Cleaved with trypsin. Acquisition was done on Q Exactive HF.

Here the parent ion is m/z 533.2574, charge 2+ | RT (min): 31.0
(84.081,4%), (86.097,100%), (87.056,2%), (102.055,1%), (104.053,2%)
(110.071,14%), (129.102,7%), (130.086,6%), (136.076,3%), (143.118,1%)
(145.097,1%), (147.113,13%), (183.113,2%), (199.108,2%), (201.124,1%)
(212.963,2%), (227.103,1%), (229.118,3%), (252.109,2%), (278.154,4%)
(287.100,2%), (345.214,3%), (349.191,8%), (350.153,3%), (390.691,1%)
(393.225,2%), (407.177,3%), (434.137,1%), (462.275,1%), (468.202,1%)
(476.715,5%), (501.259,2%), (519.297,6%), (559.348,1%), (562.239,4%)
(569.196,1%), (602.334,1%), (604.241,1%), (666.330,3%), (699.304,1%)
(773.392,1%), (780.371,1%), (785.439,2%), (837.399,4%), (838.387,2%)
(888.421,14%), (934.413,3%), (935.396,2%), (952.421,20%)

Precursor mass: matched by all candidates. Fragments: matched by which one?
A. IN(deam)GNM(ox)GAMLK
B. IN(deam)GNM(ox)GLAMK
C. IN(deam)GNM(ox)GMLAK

IN(deam)GNM(ox)GLAMK, option B.

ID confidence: 99%
Marked peaks: imm K-NH3 (84.08) | imm L/I (86.10) | imm N (87.06) | imm M (104.05) | y1-H2O (129.10) | y1-NH3 (130.09) | y1 (147.11) | a2 (201.12) | b2 (229.12) | y2 (278.15) | internal N(deam)GN (287.10) | y3 (349.19) | y7^2 (390.69) | internal N(deam)GNM(ox) (434.14) | y4 (462.28) | y9-NH3^2 (468.20) | y9^2 (476.72) | p-CH4SO^2 (501.26) | y5 (519.30) | y6-CH4SO (602.33) | b6 (604.24) | y6 (666.33) | y8-CH4SO (773.39) | y7 (780.37) | y8 (837.40) | y9-CH4SO (888.42) | y9-NH3 (935.40) | y9 (952.42)